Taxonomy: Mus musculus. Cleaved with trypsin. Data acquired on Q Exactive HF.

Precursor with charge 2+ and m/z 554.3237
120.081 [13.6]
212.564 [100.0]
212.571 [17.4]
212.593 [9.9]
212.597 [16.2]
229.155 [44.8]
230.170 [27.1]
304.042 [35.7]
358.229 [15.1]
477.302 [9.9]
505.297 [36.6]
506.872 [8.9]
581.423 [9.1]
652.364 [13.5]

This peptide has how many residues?
Length: 7 residues.

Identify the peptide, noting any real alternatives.
(+229.16)-QFFQVPL
Confidence: probable
Competing matches: none in contention

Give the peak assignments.
229.155 = y2 | 358.229 = b1 | 505.297 = b2 | 652.364 = b3 | 477.302 = a2 | 120.081 = immonium F | 230.170 = cleaved tag

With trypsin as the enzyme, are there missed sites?
There are none.

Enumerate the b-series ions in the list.
b1, b2 and b3.